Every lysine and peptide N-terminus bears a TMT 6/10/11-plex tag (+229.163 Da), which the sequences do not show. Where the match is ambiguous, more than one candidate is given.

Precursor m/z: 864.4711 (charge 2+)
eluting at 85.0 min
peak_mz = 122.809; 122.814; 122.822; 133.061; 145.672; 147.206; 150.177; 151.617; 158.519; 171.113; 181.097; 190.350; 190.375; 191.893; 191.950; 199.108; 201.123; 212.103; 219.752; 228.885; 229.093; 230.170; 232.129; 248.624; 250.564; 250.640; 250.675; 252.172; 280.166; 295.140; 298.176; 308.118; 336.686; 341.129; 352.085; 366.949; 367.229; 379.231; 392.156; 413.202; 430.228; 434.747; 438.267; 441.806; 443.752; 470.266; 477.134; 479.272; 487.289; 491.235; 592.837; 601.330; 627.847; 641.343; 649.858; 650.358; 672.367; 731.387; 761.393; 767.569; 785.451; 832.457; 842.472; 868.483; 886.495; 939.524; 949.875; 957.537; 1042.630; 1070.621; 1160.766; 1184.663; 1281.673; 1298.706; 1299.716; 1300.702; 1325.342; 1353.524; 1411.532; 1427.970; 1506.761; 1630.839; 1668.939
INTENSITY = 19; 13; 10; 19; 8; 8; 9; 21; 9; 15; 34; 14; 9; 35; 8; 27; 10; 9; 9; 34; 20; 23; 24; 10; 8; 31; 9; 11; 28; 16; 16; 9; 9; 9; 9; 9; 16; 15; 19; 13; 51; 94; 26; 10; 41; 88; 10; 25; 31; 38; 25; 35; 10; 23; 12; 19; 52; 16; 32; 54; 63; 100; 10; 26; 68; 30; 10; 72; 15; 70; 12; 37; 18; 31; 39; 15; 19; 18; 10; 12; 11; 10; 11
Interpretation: HAYALTAINNPTVN
Estimated probability: 0.99
Not ruled out: none
Mods: only the fixed ones; Error: +4.1 ppm; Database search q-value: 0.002; Taxon: Lacticaseibacillus rhamnosus; Neutral mass: 1726.928 Da; Order not shown by the fragments: P11-T12
Marked peaks: y(1) = 133.061; y(2) = 232.129; y(4) = 430.228; b(1) = 367.229; b(2) = 438.267; b(3) = 601.330; b(4) = 672.367; b(5) = 785.451; b(6) = 886.495; b(7) = 957.537; b(7)++ = 479.272; b(8) = 1070.621; b(9) = 1184.663; b(9)++ = 592.837; b(10) = 1298.706; b(10)++ = 649.858; y(4)-NH3 = 413.202; b(6)-H2O = 868.483; b(7)-H2O = 939.524; b(7)-H2O++ = 470.266; b(10)-NH3 = 1281.673; b(10)-NH3++ = 641.343; a(8) = 1042.630; int. PT-CO = 171.113; int. PT-H2O = 181.097; int. PT = 199.108; int. TV = 201.123; int. NP = 212.103; int. NN = 229.093; int. PTV-H2O = 280.166; int. PTV = 298.176; cleaved tag = 230.170; b(10) isotope = 1299.716

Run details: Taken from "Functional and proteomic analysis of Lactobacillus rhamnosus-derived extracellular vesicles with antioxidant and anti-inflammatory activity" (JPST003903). The biological source of the sample is Lacticaseibacillus rhamnosus. Proteins were digested with trypsin. Fragmentation was done with HCD.